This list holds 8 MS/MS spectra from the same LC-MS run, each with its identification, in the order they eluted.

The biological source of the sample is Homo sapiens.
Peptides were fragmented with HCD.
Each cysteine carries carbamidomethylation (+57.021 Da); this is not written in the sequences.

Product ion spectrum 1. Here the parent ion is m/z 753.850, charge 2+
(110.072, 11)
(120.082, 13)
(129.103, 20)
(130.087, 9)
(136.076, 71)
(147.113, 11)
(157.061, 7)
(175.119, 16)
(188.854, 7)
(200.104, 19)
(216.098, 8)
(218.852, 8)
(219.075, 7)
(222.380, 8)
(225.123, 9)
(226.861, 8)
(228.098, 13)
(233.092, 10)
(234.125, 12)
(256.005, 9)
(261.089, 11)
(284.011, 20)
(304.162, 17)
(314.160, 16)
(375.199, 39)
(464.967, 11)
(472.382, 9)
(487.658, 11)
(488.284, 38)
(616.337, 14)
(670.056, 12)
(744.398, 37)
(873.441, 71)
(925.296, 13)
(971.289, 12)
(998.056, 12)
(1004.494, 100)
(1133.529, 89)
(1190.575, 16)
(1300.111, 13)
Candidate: SSAQEMEQQLAER
Confidence in the match: 0.99
Other possibilities: -
Fragment matches:
175.119	y1 +R
304.162	y2 +E
375.199	y3 +A
488.284	y4 +L
616.337	y5 +Q
744.398	y6 +Q
873.441	y7 +E
1004.494	y8 +M
1133.529	y9 +E
157.061	b2-H2O
228.098	b3-H2O
200.104	AQ internal
261.089	EM internal

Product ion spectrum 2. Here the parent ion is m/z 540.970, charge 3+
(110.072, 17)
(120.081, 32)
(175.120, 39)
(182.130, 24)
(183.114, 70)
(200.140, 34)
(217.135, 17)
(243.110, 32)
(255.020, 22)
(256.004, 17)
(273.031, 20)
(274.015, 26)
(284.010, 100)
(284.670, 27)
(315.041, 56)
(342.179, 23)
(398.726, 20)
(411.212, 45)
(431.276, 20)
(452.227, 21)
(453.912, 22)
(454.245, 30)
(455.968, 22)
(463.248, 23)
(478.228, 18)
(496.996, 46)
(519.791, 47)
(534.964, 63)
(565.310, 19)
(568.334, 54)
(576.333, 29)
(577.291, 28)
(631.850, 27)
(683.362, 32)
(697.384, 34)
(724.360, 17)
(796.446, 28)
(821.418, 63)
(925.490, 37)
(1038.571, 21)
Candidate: QVNQLLELDHQKR
Confidence in the match: 0.99
Other possibilities: -
Fragment matches:
175.120	y1 +R
431.276	y3 +QK
568.334	y4 +H
284.670	y4^2
683.362	y5 +D
796.446	y6 +L
398.726	y6^2
925.490	y7 +E
463.248	y7^2
1038.571	y8 +L
519.791	y8^2
576.333	y9^2 +L
697.384	y11^2 +NQ
342.179	b3 +QVN
454.245	y7-H2O^2
631.850	y10-NH3^2
452.227	b4-H2O
565.310	b5-H2O
200.140	a2
534.964	p-H2O^3
243.110	NQ internal
110.072	Imm-H

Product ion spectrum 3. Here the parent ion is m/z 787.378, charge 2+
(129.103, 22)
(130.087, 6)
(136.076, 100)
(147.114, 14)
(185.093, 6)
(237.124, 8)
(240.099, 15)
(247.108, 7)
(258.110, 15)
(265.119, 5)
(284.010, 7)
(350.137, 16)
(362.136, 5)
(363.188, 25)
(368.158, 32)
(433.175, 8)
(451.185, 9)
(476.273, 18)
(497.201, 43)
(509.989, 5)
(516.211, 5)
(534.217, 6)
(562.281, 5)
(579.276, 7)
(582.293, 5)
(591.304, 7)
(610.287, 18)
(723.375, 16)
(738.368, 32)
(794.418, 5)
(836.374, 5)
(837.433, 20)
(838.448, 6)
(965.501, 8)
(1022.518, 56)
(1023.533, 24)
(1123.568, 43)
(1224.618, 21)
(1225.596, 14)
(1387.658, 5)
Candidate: ADYTTGQVFDLSEK
Confidence in the match: 0.99
Other possibilities: -
Fragment matches:
147.114	y1 +K
363.188	y3 +SE
476.273	y4 +L
591.304	y5 +D
738.368	y6 +F
837.433	y7 +V
965.501	y8 +Q
1022.518	y9 +G
1123.568	y10 +T
562.281	y10^2
1224.618	y11 +T
1387.658	y12 +Y
350.137	b3 +ADY
451.185	b4 +T
836.374	b8
129.103	y1-H2O
130.087	y1-NH3
433.175	b4-H2O
534.217	b5-H2O
237.124	YT-CO internal
247.108	YT-H2O internal
265.119	YT internal
136.076	Imm-Y

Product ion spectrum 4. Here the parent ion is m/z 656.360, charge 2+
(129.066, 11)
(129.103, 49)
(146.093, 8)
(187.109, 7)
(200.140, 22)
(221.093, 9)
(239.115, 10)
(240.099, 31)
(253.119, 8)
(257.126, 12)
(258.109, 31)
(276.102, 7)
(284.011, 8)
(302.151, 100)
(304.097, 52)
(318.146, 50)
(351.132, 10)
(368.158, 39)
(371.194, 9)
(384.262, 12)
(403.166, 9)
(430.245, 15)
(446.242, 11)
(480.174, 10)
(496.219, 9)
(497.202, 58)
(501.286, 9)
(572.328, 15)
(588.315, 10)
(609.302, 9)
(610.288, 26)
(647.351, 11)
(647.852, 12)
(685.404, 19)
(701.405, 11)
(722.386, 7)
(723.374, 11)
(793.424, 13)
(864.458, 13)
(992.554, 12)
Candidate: QQQEILAAKPW
Confidence in the match: 0.99
Other possibilities: -
Fragment matches:
302.151	y2 +PW
430.245	y3 +K
501.286	y4 +A
572.328	y5 +A
685.404	y6 +L
257.126	b2 +QQ
239.115	b2-H2O
240.099	b2-NH3
368.158	b3-NH3
496.219	b4-H2O
497.202	b4-NH3
609.302	b5-H2O
610.288	b5-NH3
722.386	b6-H2O
723.374	b6-NH3
793.424	b7-H2O
864.458	b8-H2O
992.554	b9-H2O
647.351	p-H2O^2
647.852	p-NH3^2
200.140	AK internal
258.109	QE internal
371.194	QEI internal
384.262	LAAK internal

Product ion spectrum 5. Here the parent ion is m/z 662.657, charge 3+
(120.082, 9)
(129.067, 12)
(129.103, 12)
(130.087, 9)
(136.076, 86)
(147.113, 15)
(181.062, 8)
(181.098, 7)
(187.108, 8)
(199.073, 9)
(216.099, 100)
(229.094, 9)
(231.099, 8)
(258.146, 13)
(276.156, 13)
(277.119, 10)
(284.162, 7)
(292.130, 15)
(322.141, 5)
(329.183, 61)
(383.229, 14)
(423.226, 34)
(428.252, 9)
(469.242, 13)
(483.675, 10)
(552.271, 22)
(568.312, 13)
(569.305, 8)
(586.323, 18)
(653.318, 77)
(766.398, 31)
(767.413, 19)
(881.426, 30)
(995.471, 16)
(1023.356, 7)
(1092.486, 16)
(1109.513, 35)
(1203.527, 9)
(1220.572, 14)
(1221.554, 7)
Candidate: TNLVSAYQNNDITEFEK
Confidence in the match: 0.99
Other possibilities: -
Fragment matches:
147.113	y1 +K
276.156	y2 +E
423.226	y3 +F
552.271	y4 +E
653.318	y5 +T
766.398	y6 +I
881.426	y7 +D
995.471	y8 +N
1109.513	y9 +N
216.099	b2 +TN
329.183	b3 +L
428.252	b4 +V
586.323	b6 +SA
129.103	y1-H2O
130.087	y1-NH3
258.146	y2-H2O
1092.486	y9-NH3
199.073	b2-NH3
568.312	b6-H2O
1203.527	b11-NH3
187.108	VS internal
229.094	NN internal
231.099	TE internal
277.119	EF internal
292.130	YQ internal
322.141	SAY internal
120.082	Imm-F
136.076	Imm-Y

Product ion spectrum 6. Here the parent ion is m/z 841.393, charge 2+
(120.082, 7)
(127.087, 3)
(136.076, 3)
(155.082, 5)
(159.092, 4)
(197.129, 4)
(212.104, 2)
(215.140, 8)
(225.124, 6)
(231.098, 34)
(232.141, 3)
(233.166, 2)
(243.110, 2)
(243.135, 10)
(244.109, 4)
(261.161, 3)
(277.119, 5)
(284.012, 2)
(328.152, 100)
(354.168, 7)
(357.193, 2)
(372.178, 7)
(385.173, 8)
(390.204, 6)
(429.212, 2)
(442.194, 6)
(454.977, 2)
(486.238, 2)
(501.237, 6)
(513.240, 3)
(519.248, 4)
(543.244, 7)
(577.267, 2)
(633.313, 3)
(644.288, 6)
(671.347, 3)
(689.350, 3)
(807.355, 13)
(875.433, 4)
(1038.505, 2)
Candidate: ELEFLGWYTTGGPPD
Confidence in the match: 0.99
Other possibilities: -
Fragment matches:
231.098	y2 +PD
328.152	y3 +P
385.173	y4 +G
442.194	y5 +G
543.244	y6 +T
644.288	y7 +T
807.355	y8 +Y
243.135	b2 +EL
372.178	b3 +E
519.248	b4 +F
689.350	b6 +LG
875.433	b7 +W
1038.505	b8 +Y
225.124	b2-H2O
354.168	b3-H2O
501.237	b4-H2O
671.347	b6-H2O
215.140	a2
127.087	GP-CO internal
155.082	GP internal
212.104	GGP internal
233.166	FL-CO internal
244.109	GW internal
261.161	FL internal
277.119	EF internal
357.193	LGW internal
390.204	LEF internal
120.082	Imm-F
136.076	Imm-Y
159.092	Imm-W

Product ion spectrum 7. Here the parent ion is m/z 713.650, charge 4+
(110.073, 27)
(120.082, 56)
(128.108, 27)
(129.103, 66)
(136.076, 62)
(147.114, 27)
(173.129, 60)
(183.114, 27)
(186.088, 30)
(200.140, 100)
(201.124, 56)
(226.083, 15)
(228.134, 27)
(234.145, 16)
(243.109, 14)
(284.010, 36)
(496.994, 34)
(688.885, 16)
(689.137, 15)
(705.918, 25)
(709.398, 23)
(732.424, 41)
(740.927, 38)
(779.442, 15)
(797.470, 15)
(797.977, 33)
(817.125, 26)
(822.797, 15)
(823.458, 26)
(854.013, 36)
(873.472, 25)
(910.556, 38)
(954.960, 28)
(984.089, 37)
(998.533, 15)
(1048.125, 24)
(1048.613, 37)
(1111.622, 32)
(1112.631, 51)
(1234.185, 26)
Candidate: VTGQNQEQFLLLAKSAKGAALATLIHQ[+0.9840]
Confidence in the match: 0.90
Other possibilities: -
Fragment matches:
740.927	y15^2
797.470	y16^2 +L
854.013	y17^2 +L
910.556	y18^2 +L
984.089	y19^2 +F
1048.125	y20^2 +Q
1112.631	y21^2 +E
822.797	y23^3 +NQ
688.885	y26^4 +TGQ
201.124	b2 +VT
183.114	b2-H2O
1111.622	b22-H2O^2
173.129	a2
709.398	p-NH3^4
186.088	GQ internal
200.140	AK internal
243.109	QN internal
110.073	Imm-H
120.082	Imm-F
689.137	y26^4 isotope

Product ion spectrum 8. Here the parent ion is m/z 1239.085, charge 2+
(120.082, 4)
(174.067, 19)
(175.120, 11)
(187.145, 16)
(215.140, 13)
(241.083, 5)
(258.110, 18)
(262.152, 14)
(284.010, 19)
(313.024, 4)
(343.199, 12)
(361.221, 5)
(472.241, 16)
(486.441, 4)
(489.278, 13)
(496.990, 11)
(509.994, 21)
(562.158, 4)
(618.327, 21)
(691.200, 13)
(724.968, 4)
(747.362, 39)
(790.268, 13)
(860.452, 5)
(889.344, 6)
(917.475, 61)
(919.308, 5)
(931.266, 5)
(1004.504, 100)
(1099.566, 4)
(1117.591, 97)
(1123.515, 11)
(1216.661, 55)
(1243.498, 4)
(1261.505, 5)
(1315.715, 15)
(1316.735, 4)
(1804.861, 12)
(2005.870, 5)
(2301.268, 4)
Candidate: LQEWCVGCEVVLSGIEEQVSR
Confidence in the match: 0.90
Other possibilities: -
Fragment matches:
175.120	y1 +R
262.152	y2 +S
361.221	y3 +V
489.278	y4 +Q
618.327	y5 +E
747.362	y6 +E
860.452	y7 +I
917.475	y8 +G
1004.504	y9 +S
1117.591	y10 +L
1216.661	y11 +V
1315.715	y12 +V
1099.566	y10-H2O
343.199	a3
258.110	QE internal